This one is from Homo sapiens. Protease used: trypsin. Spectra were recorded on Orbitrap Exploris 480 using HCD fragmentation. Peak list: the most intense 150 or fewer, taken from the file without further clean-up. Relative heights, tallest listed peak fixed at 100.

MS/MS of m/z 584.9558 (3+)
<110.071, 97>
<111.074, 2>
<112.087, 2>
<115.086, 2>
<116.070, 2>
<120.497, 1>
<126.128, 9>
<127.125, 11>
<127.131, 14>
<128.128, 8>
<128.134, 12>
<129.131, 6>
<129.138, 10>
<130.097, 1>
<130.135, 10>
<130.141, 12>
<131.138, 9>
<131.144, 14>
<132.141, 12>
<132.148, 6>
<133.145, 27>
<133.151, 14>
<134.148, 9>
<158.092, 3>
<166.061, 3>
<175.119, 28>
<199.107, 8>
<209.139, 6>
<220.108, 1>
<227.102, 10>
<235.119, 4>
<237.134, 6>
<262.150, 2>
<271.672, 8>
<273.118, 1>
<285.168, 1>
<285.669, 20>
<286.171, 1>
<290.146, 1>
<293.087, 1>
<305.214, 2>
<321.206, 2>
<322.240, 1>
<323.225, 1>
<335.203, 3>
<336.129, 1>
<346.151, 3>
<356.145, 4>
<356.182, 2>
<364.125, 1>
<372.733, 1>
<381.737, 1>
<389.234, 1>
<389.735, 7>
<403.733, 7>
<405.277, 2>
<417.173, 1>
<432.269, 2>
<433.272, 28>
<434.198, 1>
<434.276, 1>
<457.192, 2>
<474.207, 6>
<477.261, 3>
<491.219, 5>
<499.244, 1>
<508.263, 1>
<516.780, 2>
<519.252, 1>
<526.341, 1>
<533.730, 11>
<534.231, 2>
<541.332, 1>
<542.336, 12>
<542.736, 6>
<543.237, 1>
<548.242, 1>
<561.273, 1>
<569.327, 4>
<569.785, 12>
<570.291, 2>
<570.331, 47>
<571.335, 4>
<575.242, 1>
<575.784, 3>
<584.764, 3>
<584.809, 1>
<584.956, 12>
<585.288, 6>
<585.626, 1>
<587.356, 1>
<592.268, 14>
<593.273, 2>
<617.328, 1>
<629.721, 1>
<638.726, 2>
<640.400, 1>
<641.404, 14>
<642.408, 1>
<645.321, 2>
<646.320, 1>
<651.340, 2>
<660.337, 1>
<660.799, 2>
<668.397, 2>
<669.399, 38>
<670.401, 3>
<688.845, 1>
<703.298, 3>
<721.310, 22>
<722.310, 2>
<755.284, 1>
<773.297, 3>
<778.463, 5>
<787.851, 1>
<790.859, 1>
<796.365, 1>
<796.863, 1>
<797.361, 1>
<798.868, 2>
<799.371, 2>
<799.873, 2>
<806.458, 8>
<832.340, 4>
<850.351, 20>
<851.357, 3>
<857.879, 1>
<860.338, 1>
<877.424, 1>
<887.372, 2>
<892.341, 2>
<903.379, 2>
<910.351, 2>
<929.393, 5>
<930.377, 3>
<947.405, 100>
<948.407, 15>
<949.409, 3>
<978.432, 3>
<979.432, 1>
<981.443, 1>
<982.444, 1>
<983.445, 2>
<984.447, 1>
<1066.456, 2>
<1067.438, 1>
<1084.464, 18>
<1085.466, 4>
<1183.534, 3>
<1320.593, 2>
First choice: (tmtpro)-QHVHPEETGGSDR (secure, 99%)
Modified residues: a TMTpro tag on the N-terminus | Theoretical neutral mass: 1751.8512 Da | Bonds covered: 12 of 12 | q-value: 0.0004 | Protein match: Ribonuclease 4 (RNASE4, P34096) | Residues: 39-51
Peaks accounted for: 110.07 -> imm. H; 111.07 -> imm. H M+1; 112.09 -> imm. R-NH3; 126.13 -> reporter; 127.13 -> reporter; 127.13 -> reporter; 128.13 -> reporter; 128.13 -> reporter; 129.13 -> reporter; 129.14 -> reporter; 130.14 -> reporter; 130.14 -> reporter; 131.14 -> reporter; 131.14 -> reporter; 132.14 -> reporter; 132.15 -> reporter; 133.15 -> reporter; 133.15 -> reporter; 134.15 -> reporter; 158.09 -> y1-NH3; 175.12 -> y1; 199.11 -> int PE-CO; 209.14 -> int HV-CO; 227.10 -> int PE; 235.12 -> int HP; 237.13 -> int HV; 273.12 -> y2-NH3; 285.67 -> b2 2+; 286.17 -> b2 2+ M+1; 290.15 -> y2; 305.21 -> tag ion; 335.20 -> b3 2+; 356.15 -> int PEE; 403.73 -> b4 2+; 405.28 -> a1; 417.17 -> y4-NH3; 433.27 -> b1; 434.20 -> y4; 434.28 -> b1 M+1; 457.19 -> int PEET; 474.21 -> y9 2+; 491.22 -> y5; 508.26 -> b6-NH3 2+; 516.78 -> b6 2+; 533.73 -> y10-H2O 2+; 534.23 -> y10-H2O 2+ M+1; 542.34 -> a2; 542.74 -> y10 2+; 543.24 -> y10 2+ M+1; 570.33 -> b2; 571.34 -> b2 M+1; 575.24 -> y6-NH3; 584.96 -> parent 3+; 585.29 -> parent 3+ M+1; 585.63 -> parent 3+ M+2; 592.27 -> y6; 593.27 -> y6 M+1; 641.40 -> a3; 642.41 -> a3 M+1; 660.34 -> b9 2+; 660.80 -> y12 2+; 669.40 -> b3; 670.40 -> b3 M+1; 688.85 -> b10 2+; 703.30 -> y7-H2O; 721.31 -> y7; 722.31 -> y7 M+1; 778.46 -> a4; 806.46 -> b4; 832.34 -> y8-H2O; 850.35 -> y8; 851.36 -> y8 M+1; 929.39 -> y9-H2O; 930.38 -> y9-NH3; 947.41 -> y9; 948.41 -> y9 M+1; 949.41 -> y9 M+2; 1066.46 -> y10-H2O; 1067.44 -> y10-NH3; 1084.46 -> y10; 1085.47 -> y10 M+1; 1183.53 -> y11; 1320.59 -> y12